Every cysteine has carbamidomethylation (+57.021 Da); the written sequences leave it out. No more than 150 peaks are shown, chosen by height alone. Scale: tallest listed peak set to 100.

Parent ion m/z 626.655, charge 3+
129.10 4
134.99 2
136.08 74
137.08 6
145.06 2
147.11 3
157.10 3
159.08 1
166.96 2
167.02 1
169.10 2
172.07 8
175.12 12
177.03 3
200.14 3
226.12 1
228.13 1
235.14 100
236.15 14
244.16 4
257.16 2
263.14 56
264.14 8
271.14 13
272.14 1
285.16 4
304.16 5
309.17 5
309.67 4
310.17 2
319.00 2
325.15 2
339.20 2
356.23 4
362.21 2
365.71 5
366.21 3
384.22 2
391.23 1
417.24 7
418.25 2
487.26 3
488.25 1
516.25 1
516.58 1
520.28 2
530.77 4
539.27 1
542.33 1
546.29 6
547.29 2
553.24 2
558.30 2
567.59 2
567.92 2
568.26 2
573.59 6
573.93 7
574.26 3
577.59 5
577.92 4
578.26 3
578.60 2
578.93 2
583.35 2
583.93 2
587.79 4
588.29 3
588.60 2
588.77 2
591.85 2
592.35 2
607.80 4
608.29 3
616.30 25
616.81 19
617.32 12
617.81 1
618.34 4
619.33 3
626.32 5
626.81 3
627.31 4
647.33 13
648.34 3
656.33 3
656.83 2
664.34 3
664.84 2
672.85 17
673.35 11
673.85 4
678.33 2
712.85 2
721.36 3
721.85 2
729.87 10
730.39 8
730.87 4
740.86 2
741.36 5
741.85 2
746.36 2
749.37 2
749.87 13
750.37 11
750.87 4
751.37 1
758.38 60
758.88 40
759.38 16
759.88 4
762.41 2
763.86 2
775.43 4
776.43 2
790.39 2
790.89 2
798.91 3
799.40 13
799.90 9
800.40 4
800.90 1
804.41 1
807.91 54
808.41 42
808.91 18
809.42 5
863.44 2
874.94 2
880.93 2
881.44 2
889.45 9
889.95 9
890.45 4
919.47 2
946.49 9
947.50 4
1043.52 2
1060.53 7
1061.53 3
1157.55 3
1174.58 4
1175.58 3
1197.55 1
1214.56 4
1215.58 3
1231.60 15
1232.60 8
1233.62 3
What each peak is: 175.12 is y1, 304.16 is y2, 417.24 is y3, 546.29 is y4, 647.33 is y5, 775.43 is y6, 946.49 is y8, 1060.53 is y9, 530.77 is y9(2+), 1174.58 is y10, 587.79 is y10(2+), 1231.60 is y11, 616.30 is y11(2+), 672.85 is y12(2+), 729.87 is y13(2+), 758.38 is y14(2+), 807.91 is y15(2+), 889.45 is y16(2+), 263.14 is b2, 362.21 is b3, 1043.52 is y9-NH3, 1157.55 is y10-NH3, 1214.56 is y11-NH3, 607.80 is y11-NH3(2+), 664.34 is y12-NH3(2+), 721.36 is y13-NH3(2+), 749.37 is y14-H2O(2+), 749.87 is y14-NH3(2+), 798.91 is y15-H2O(2+), 880.93 is y16-NH3(2+), 516.25 is b5-NH3, 799.40 is b8-H2O, 235.14 is a2, 626.32 is p(3+), 129.10 is int. VG-CO, 157.10 is int. VG, 172.07 is int. GN, 200.14 is int. NL-CO, 228.13 is int. NL, 271.14 is int. VGN, 285.16 is int. GNL, 384.22 is int. VGNL, 136.08 is Imm-Y, 137.08 is Imm-Y M+1, 236.15 is a2 M+1, 264.14 is b2 M+1, 272.14 is int. VGN M+1, 418.25 is y3 M+1, 547.29 is y4 M+1, 608.29 is y11-NH3(2+) M+1, 616.81 is y11(2+) M+1, 648.34 is y5 M+1, 664.84 is y12-NH3(2+) M+1, 673.35 is y12(2+) M+1, 673.85 is y12(2+) M+2, 721.85 is y13-NH3(2+) M+1, 750.37 is y14-NH3(2+) M+1, 750.87 is y14-NH3(2+) M+2, 751.37 is y14-NH3(2+) M+3, 758.88 is y14(2+) M+1, 759.38 is y14(2+) M+2, 759.88 is y14(2+) M+3, 776.43 is y6 M+1, 800.40 is b8-H2O M+1, 808.41 is y15(2+) M+1, 808.91 is y15(2+) M+2, 809.42 is y15(2+) M+3, 881.44 is y16-NH3(2+) M+1, 889.95 is y16(2+) M+1, 890.45 is y16(2+) M+2, 947.50 is y8 M+1, 1061.53 is y9 M+1, 1175.58 is y10 M+1, 1215.58 is y11-NH3 M+1, 1232.60 is y11 M+1
ID: VYVGNLGNNGNKTELER as its M+1 isotope
Confidence in the match: probable
Next best: none
Monoisotopic mass: 1875.9439 Da; Share of listed intensity explained: 81%; Bonds covered: 15 of 16; Protein: Serine/arginine-rich splicing factor 3 (SRSF3, P84103); Protein positions: 12-28; Order not fixed by the main ion series: G10-N11

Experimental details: Taxon: Homo sapiens. Sample conditions: strain: HEK293; material: cells; method: affinity purification LC-MS/MS, Q Exactive. The digestion used trypsin. Fragmentation = HCD.